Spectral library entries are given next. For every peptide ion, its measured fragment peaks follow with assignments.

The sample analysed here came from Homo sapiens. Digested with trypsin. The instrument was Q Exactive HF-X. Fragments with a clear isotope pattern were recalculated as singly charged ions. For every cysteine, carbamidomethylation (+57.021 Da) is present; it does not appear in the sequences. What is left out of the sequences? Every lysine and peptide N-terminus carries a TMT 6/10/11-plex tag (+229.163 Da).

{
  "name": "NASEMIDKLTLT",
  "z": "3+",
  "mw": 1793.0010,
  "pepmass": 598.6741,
  "peak_list": [[102.055,8,"y1-H2O"],[104.053,35,"immonium M"],[110.071,41],[114.091,15],[120.081,19],[136.076,11],[159.092,8],[175.119,12],[187.144,18],[215.139,17,"y2-H2O"],[230.170,98,"whole tag"],[248.181,15],[249.160,48],[330.271,8],[331.218,25],[344.213,13,"b1"],[376.276,43],[415.250,13,"b2"],[430.287,10],[473.292,28],[484.273,8,"b3-H2O"],[489.360,39],[499.308,29],[502.283,19,"b3"],[554.385,10],[586.376,16,"internal IDK"],[603.329,11,"a4"],[618.403,18],[627.367,45],[631.325,100,"b4"],[669.413,25],[705.435,25],[762.366,59,"b5"],[990.475,18,"b7"],[1018.542,8],[1319.737,12,"a8"],[1347.735,62,"b8"],[1432.824,18,"a9"],[1460.818,21,"b9"],[1543.857,42,"b10-H2O"]]
}
Confidence: 99%

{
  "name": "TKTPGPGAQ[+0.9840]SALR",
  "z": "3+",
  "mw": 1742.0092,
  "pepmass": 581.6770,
  "peak_list": [[110.071,12],[158.092,7,"y1-NH3"],[175.119,36,"y1"],[178.053,4],[230.170,32,"whole tag"],[248.181,10],[271.175,8,"y2-NH3"],[376.276,6],[432.228,5],[446.272,6,"y4"],[463.307,7],[531.261,5],[547.256,8],[616.378,13],[705.326,8],[731.405,6],[761.529,8,"a3"],[789.523,8,"b3"],[800.428,7,"y8"],[804.394,6],[875.430,8],[943.598,7,"b5"],[954.501,12,"y10"],[1005.587,7],[1006.505,22],[1161.706,31],[1162.625,100],[1168.712,5,"b8"],[1297.755,9,"b9"],[1384.784,8,"b10"],[1432.730,4],[1455.823,6,"b11"],[1480.863,12],[1513.855,4],[1522.778,7],[1585.895,42],[1679.904,21],[1698.992,8],[1725.004,5],[1743.021,89,"precursor"]]
}
Confidence: 98%

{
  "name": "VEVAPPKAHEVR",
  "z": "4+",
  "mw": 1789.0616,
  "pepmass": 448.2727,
  "peak_list": [[110.071,17,"immonium H"],[112.050,5],[156.123,6],[175.119,20,"y1"],[213.832,4],[230.170,32,"whole tag"],[248.181,4],[274.188,26,"y2"],[301.244,6,"a1"],[329.239,18,"b1"],[376.276,9],[386.260,6],[403.230,7,"y3"],[430.286,9,"a2"],[458.281,100,"b2"],[526.356,4,"internal PKA"],[529.355,14,"a3"],[540.289,10,"y4"],[552.371,6,"internal PPK"],[557.350,62,"b3"],[594.335,7],[600.392,4,"a4"],[611.326,7,"y5"],[628.387,32,"b4"],[635.419,5],[663.414,4,"internal PKAH"],[760.468,3,"internal PPKAH"],[792.457,12,"internal PKAHE"],[889.511,9,"internal PPKAHE"],[910.521,18],[968.583,10,"y6"],[1007.573,15],[1048.611,4,"y7-NH3"],[1065.637,96,"y7"],[1124.717,4],[1145.667,4,"y8-NH3"],[1162.690,68,"y8"],[1233.728,6,"y9"],[1279.836,11],[1343.809,17]]
}
Confidence: 99%

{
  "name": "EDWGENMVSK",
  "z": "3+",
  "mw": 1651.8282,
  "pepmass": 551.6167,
  "peak_list": [[102.055,13,"immonium E"],[104.053,15,"immonium M"],[110.071,31],[120.081,11],[136.076,13],[173.092,5],[175.119,9],[178.053,11],[187.071,7,"internal GE"],[213.177,7],[226.082,5],[230.170,42,"whole tag"],[246.156,5],[248.180,8],[284.124,13],[359.212,5,"b1"],[376.275,36,"y1"],[442.322,5],[463.307,100,"y2"],[474.239,32,"b2"],[489.360,5],[499.344,12],[529.273,7],[539.338,15],[562.376,32,"y3"],[588.283,5],[616.304,6],[660.320,15,"b3"],[671.392,8],[717.340,19,"b4"],[725.440,7],[801.469,4],[818.387,8,"a5"],[830.513,5],[846.382,26,"b5"],[854.481,6],[932.431,7,"a6"],[960.425,38,"b6"],[1091.463,5,"b7"],[1313.737,6]]
}
Confidence: 99%

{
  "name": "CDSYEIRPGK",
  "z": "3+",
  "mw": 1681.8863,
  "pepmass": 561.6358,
  "peak_list": [[110.071,38],[136.076,4,"immonium Y"],[173.150,5],[175.119,9],[213.392,13],[215.103,3],[230.170,43,"whole tag"],[237.150,16],[298.140,5],[317.202,6],[374.229,5],[376.276,25,"y1"],[404.234,26],[414.233,5],[433.297,69,"y2"],[501.287,25],[505.228,7,"b2"],[530.350,19,"y3"],[570.356,100],[592.260,4,"b3"],[598.340,19],[669.419,17,"y4-NH3"],[697.409,40],[755.323,5,"b4"],[797.479,5],[799.535,18,"y5"],[884.365,11,"b5"],[903.482,4],[911.501,5],[912.506,10],[1012.552,7],[1058.597,37],[1153.551,4,"b7"],[1178.673,10,"y8"],[1325.636,4],[1372.656,4],[1453.732,4],[1462.802,4],[1525.857,9],[1527.774,40]]
}
Confidence: 99%